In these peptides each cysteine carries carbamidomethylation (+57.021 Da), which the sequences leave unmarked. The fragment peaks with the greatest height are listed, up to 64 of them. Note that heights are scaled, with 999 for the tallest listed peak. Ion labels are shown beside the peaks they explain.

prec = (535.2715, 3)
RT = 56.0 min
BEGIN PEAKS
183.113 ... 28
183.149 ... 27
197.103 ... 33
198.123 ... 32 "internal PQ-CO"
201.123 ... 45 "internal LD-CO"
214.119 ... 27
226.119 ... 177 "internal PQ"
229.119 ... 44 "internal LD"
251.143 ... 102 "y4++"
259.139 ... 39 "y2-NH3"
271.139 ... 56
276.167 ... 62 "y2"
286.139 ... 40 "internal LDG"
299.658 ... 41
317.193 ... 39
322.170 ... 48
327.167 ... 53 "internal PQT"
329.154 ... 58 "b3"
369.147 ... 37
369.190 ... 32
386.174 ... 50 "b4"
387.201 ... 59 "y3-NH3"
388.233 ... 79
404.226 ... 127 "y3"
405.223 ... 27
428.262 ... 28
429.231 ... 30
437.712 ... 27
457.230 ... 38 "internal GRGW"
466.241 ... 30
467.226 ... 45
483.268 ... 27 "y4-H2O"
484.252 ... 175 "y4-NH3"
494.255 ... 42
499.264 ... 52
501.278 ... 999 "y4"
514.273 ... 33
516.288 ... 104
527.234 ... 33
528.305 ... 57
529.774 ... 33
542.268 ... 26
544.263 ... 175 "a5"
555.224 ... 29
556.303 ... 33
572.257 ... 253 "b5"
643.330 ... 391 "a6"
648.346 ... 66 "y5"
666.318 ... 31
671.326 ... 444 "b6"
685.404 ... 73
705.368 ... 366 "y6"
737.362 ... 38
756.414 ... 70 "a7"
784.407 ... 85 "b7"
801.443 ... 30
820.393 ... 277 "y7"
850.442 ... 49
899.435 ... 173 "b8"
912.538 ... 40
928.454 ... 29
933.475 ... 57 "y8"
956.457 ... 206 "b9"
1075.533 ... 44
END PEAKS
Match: DGRGWVLDGFPQTR
How sure: near certain, 99%
PTMs: none | Molecular formula: C71H106N22O21 | Intensity explained: 77% | Source protein: Uncharacterized protein (LMXM_16_0020, E9AQF8) | Residues: 106-119 | Precursor neutral mass: 1602.793 Da | Order not shown by the fragments: D1-R3, T13-R14

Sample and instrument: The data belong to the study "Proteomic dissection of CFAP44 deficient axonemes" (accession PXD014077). Sample from Leishmania mexicana MHOM/GT/2001/U1103. Experimental condition: strain: MHOM/GT/2001/U1103 Cas9 T7; material: flagellar skeletons (axonemes) of promastigotes; genotype: parental (Cas9 T7); extract: detergent- and salt-insoluble flagellar skeleton fraction. Digestion of the proteins employed trypsin. The peptide ions were fragmented by HCD; the mass spectrometer was Q Exactive.